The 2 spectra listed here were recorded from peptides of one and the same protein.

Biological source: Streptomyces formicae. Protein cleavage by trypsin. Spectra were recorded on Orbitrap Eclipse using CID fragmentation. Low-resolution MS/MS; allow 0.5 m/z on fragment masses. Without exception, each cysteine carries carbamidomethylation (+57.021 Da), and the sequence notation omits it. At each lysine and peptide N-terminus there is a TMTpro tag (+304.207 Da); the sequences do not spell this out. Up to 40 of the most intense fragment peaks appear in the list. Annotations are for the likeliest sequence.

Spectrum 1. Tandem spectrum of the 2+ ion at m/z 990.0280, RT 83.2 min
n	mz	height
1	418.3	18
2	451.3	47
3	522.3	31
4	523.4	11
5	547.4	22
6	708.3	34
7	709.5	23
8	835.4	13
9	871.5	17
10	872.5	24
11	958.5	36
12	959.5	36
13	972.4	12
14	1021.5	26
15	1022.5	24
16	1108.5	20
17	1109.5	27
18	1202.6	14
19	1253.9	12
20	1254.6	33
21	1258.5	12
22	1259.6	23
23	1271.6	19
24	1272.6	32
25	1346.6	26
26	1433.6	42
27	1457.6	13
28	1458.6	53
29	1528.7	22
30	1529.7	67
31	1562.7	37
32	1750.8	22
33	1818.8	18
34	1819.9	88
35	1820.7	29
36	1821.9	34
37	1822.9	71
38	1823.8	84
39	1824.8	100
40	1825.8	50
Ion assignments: y1 (451.3); y2 (522.3); y3 (708.3); y4 (871.5); y5 (958.5); y8 (1258.5); b1 (418.3); b2 (547.4); b6 (835.4); b7 (1021.5); b8 (1108.5); b9 (1271.6); b10 (1457.6); b11 (1528.7); y2 iso1 (523.4)
Putative IDs:
1. LESSGGWSYWAK 99%

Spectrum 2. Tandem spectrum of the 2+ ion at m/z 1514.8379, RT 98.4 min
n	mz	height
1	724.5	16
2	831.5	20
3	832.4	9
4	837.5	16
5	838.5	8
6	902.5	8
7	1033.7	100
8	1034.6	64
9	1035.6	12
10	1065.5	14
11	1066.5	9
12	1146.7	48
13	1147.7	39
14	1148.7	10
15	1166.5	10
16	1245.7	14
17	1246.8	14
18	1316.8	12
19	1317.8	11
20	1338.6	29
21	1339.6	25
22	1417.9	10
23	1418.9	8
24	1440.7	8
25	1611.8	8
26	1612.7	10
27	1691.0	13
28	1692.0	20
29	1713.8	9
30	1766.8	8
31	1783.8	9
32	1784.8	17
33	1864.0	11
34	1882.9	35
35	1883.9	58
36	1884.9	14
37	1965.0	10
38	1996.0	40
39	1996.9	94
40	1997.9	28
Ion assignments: y3 (724.5); y4 (837.5); y6 (1033.7); y7 (1146.7); y8 (1245.7); y9 (1316.8); y10 (1417.9); y13 (1691.0); b6 (831.5); b7 (902.5); b8 (1065.5); b9 (1166.5); b11 (1338.6); b14 (1611.8); b16 (1783.8); b17 (1882.9); b18 (1996.0); b16-NH3 (1766.8); b6 iso1 (832.4); y4 iso1 (838.5); y6 iso1 (1034.6); b8 iso1 (1066.5); y7 iso1 (1147.7); y9 iso1 (1317.8); b11 iso1 (1339.6); y10 iso1 (1418.9)
Putative IDs:
1. GGPLSDAYTGDTATTAVLPVLCLK 90%

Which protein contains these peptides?
Flagellar hook-length control protein FliK (KY5_7610, A0A291QM47).

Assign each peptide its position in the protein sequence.
GGPLSDAYTGDTATTAVLPVLCLK (56-79), LESSGGWSYWAK (145-156).

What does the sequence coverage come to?
Of 178 residues, they cover 36 (20%).